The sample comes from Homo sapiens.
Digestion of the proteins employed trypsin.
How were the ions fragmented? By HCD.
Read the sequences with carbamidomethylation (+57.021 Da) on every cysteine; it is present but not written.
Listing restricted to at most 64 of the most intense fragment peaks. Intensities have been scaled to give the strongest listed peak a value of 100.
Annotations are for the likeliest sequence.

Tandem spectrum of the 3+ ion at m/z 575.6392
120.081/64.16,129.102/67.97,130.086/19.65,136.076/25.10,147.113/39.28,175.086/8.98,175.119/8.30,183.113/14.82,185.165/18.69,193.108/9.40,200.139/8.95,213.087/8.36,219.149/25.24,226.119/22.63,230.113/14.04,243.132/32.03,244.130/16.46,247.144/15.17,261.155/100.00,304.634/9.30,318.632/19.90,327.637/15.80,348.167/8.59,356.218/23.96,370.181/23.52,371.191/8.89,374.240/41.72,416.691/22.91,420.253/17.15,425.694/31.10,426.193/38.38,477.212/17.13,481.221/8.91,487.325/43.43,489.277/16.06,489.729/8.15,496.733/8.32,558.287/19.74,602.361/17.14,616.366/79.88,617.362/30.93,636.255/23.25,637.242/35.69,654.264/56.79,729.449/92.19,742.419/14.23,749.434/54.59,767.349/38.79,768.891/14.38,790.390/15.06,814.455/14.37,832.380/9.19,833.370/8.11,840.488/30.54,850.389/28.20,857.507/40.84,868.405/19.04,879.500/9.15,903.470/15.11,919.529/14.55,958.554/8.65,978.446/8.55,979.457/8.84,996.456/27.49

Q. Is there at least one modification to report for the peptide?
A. No modification to report.

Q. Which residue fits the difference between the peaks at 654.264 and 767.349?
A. It works out to 113.085, which fits leucine or isoleucine (L/I) (residue mass 113.084).

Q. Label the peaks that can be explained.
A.
m/z 147.113: y1
m/z 261.155: y2
m/z 374.240: y3
m/z 487.325: y4
m/z 616.366: y5
m/z 729.449: y6
m/z 857.507: y7
m/z 958.554: y8
m/z 654.264: b5
m/z 327.637: b5++
m/z 767.349: b6
m/z 868.405: b7
m/z 996.456: b8
m/z 129.102: y1-H2O
m/z 130.086: y1-NH3
m/z 244.130: y2-NH3
m/z 840.488: y7-NH3
m/z 420.253: y7-H2O++
m/z 348.167: b3-NH3
m/z 477.212: b4-NH3
m/z 636.255: b5-H2O
m/z 637.242: b5-NH3
m/z 318.632: b5-H2O++
m/z 850.389: b7-H2O
m/z 425.694: b7-H2O++
m/z 426.193: b7-NH3++
m/z 978.446: b8-H2O
m/z 489.729: b8-H2O++
m/z 200.139: a2
m/z 230.113: int(TQ)
m/z 243.132: int(LE)
m/z 356.218: int(LEL)
m/z 371.191: int(QLE)
m/z 979.457: b8-H2O isotope

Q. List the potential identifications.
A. QVHECLTQLELINK
Confidence: almost certain, 99%

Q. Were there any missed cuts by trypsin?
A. Count: 0.